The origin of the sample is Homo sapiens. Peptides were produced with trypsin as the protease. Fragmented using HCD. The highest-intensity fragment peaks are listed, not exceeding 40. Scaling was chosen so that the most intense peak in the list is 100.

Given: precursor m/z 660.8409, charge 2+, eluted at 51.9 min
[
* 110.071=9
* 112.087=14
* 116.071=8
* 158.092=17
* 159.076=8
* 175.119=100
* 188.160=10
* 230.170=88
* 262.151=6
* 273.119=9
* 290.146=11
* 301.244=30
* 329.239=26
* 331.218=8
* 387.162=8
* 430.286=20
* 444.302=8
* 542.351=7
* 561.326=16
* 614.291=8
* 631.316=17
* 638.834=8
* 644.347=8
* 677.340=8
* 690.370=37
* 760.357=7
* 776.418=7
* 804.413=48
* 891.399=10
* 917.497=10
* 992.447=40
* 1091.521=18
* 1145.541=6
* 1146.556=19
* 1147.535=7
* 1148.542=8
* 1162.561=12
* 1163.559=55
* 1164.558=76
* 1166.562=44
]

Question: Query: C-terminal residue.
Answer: R, that is, arginine.

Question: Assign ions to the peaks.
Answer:
- R-NH3 immonium, 112.087
- y1-NH3, 158.092
- y1, 175.119
- tag ion, 230.170
- y2-NH3, 273.119
- y2, 290.146
- a1, 301.244
- b1, 329.239
- y3-NH3, 387.162
- b2, 430.286
- b3, 561.326
- y5-NH3, 614.291
- y5, 631.316
- b4, 690.370
- y6, 760.357
- a5, 776.418
- b5, 804.413
- y7, 891.399
- b6, 917.497
- y8, 992.447
- b8, 1146.556

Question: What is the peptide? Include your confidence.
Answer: {"(tmt)-VTMQ(deam)NLNDR": 0.99}

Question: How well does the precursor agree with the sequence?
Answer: The theoretical m/z is 660.8426, which gives an error of -2.6 ppm.

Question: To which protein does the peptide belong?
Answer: Keratin, type I cytoskeletal 25 (KRT25, Q7Z3Z0), residues 81 to 89; it is shared, with other genes numbering 6.

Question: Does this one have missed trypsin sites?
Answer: No missed sites.

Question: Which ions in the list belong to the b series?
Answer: b1, b2, b3, b4, b5, b6 and b8.